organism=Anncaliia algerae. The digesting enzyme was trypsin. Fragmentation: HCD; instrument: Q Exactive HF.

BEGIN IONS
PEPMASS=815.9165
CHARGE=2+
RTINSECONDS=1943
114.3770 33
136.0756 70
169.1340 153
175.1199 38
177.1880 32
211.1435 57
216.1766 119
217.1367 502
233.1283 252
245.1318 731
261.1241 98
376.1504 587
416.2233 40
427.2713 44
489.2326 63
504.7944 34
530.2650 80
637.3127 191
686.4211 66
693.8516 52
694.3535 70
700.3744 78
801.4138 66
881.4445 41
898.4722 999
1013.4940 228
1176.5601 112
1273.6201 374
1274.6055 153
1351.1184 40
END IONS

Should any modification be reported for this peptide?
The answer is no.

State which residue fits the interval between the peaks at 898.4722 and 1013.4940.
The two peaks differ by 115.0218; this matches aspartate (D), residue mass 115.0269.

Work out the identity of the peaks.
175.1199  y1
416.2233  y4
530.2650  y5
700.3744  y7
801.4138  y8
898.4722  y9
1013.4940  y10
1176.5601  y11
1273.6201  y12
637.3127  y12²⁺
693.8516  y13²⁺
245.1318  b2
881.4445  y9-NH3
217.1367  a2
211.1435  int LP
233.1283  int PY-CO
261.1241  int PY
376.1504  int PYD
489.2326  int LPYD
136.0756  immonium Y
694.3535  y13²⁺ M+1

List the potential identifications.
IMLPYDPTGINGPSR
Est. probability: 99%
Not ruled out: none in contention

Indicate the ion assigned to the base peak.
It is y9 at m/z 898.4722: the last 9 residues (PTGINGPSR), charge 1+.

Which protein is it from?
40S ribosomal protein S3 (H312_02565, A0A059EYZ1), residues 188 to 202.